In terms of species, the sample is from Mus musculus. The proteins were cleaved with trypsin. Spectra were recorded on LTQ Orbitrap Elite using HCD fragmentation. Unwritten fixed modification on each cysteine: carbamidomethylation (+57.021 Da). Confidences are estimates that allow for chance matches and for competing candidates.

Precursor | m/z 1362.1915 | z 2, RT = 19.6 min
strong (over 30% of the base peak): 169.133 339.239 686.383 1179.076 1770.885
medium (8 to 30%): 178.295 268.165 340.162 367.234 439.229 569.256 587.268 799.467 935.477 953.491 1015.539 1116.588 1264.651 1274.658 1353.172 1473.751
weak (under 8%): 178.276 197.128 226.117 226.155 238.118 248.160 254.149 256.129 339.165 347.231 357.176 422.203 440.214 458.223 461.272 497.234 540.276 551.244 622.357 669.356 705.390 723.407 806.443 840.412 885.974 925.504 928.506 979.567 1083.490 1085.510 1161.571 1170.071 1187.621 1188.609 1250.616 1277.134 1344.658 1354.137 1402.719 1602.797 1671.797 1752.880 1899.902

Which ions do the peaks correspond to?
m/z 248.160: y2
m/z 347.231: y3
m/z 461.272: y4
m/z 686.383: y6
m/z 799.467: y7
m/z 928.506: y8
m/z 1015.539: y9
m/z 1116.588: y10
m/z 1187.621: y11
m/z 1274.658: y12
m/z 1402.719: y13
m/z 1473.751: y14
m/z 1602.797: y15
m/z 1770.885: y17
m/z 1179.076: y23(2+)
m/z 1277.134: y25(2+)
m/z 268.165: b3
m/z 367.234: b4
m/z 622.357: b7
m/z 723.407: b8
m/z 953.491: b10
m/z 1250.616: b13
m/z 669.356: y6-NH3
m/z 1752.880: y17-H2O
m/z 1170.071: y23-H2O(2+)
m/z 705.390: b8-H2O
m/z 806.443: b9-H2O
m/z 935.477: b10-H2O
m/z 339.239: a4
m/z 925.504: a10
m/z 1353.172: p-H2O(2+)
m/z 169.133: int PV-CO
m/z 197.128: int PV
m/z 226.117: int PQ
m/z 238.118: int PSA-H2O
m/z 254.149: int GPV
m/z 256.129: int PSA
m/z 340.162: int PQN
m/z 357.176: int PSAT
m/z 439.229: int PQNV
m/z 458.223: int PSATT
m/z 497.234: int PAEAQ
m/z 540.276: int PQNVT
m/z 587.268: int PSATTE

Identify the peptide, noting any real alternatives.
LGPVPSATTEPAEAQSATSELPQNVTK - 0.99

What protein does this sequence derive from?
RNA-binding protein 26 (Rbm26, Q6NZN0), residues 645 to 671.